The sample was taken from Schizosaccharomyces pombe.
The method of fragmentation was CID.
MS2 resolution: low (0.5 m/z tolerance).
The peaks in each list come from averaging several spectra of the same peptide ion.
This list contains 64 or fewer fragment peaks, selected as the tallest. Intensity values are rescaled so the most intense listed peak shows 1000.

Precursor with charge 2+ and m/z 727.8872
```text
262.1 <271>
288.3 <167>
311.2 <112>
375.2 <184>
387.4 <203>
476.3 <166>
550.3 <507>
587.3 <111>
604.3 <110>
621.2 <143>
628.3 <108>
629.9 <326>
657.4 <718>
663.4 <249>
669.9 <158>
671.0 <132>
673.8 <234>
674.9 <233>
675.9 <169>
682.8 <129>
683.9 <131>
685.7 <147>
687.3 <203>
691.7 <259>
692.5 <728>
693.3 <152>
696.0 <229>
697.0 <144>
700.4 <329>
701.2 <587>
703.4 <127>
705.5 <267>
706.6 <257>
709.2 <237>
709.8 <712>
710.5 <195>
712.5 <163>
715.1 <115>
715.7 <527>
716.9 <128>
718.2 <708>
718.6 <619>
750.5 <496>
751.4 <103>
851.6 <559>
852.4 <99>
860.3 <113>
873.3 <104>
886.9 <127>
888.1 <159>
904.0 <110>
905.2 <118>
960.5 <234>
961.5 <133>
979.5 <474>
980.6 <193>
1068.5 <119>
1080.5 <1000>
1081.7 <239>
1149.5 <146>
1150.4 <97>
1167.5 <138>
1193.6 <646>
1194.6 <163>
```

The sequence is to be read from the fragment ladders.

Given a precursor m/z of 727.8872 and a charge of 2+, the neutral mass equals 1453.760 Da.

y series, C-terminal end first, starting from the mass of water plus a proton (19.018):
y2 288.3: +269.3 = a gap that may be L/I + R (this step gives no order)
y3 387.4: +99.1 = V
y4 550.3: +162.9 = Y
y5 663.4: +113.1 = L/I
y6 750.5: +87.1 = S
y7 851.6: +101.1 = T
y8 979.5: +127.9 = K/Q
y9 1080.5: +101.0 = T
y10 1193.6: +113.1 = L/I
Gap from the last y ion to MH+: 261.2 = a gap that may be F + N, or M(+15.99) + N (this step gives no order)

Starting from a proton (1.007), the b series reads from the N-terminus:
b2 262.1: +261.1 = a gap that may be F + N, or M(+15.99) + N (this step gives no order)
b3 375.2: +113.1 = L/I
b4 476.3: +101.1 = T
b5 604.3: +128.0 = K/Q
b6 705.5: +101.2 = T
b(n) 1068.5: +363.0 = a gap, not read here
b(n) 1167.5: +99.0 = V
Last b -> MH+ - H2O (whole peptide): 269.3 = a gap that may be L/I + R (this step gives no order)

These singly charged ions give only part of the sequence: <gap 261.1>LT(K/Q)TSLYV<gap 269.3>. L stands for leucine or isoleucine, which have the same mass.

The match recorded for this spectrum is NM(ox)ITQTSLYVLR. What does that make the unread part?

Gap 261.1 -> NM(ox) (261.078)
Gap 269.3 -> LR (269.185)
The whole peptide comes to 1453.760 Da, against 1453.760 measured.

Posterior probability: 99%
Fragment matches:
288.3	y2 +LR
387.4	y3 +V
550.3	y4 +Y
663.4	y5 +L
750.5	y6 +S
851.6	y7 +T
979.5	y8 +Q
1080.5	y9 +T
1193.6	y10 +I
262.1	b2 +NM(ox)
375.2	b3 +I
476.3	b4 +T
604.3	b5 +Q
705.5	b6 +T
1068.5	b9 +SLY
1167.5	b10 +V
587.3	b5-NH3
687.3	b6-H2O
1149.5	b10-H2O
718.6	prec-H2O^2
751.4	y6+i
852.4	y7+i
980.6	y8+i
1081.7	y9+i
1150.4	b10-H2O+i
1194.6	y10+i